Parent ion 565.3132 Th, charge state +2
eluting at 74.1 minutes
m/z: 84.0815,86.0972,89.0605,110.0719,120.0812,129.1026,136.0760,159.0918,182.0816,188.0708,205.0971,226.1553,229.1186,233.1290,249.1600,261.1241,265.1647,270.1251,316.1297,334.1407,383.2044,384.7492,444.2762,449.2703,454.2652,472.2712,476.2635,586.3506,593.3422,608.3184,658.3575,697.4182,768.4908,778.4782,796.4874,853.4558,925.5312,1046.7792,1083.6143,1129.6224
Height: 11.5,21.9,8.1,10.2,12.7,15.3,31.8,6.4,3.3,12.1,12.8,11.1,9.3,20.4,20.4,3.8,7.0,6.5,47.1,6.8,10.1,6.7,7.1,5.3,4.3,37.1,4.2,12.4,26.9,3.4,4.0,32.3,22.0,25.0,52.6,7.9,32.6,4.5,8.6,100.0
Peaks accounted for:
- y1 +W, 205.0971
- y2 +E, 334.1407
- y5 +PKV, 658.3575
- b4, 472.2712
- b6 +PK, 697.4182
- b7 +V, 796.4874
- b8 +E, 925.5312
- y2-H2O, 316.1297
- b4-H2O, 454.2652
- b7-H2O, 778.4782
- a4, 444.2762
- a7, 768.4908
- precursor, 1129.6224
- PK internal, 226.1553
- VE internal, 229.1186
- imm K-NH3, 84.0815
- imm L/I, 86.0972
- imm W, 159.0918
What it could be:
1) ARMIPKVEW | 99%
Elemental formula: C52H84N14O12S; Mass error: +0.4 ppm; Explained intensity: 65%; Cleavages seen: 4 of 8; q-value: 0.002; Organism: Homo sapiens; Order not shown by the fragments: A1-I4, P5-K6

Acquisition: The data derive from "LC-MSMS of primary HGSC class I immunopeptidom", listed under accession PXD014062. Sample species: Homo sapiens. Sample conditions: material: ovarian tumor tissue; clinical group: high-grade serous ovarian carcinoma; extract: MHC class I immunoprecipitated peptides (W6/32). These peptides were analyzed without prior protease digestion. MS/MS acquired on Q Exactive HF.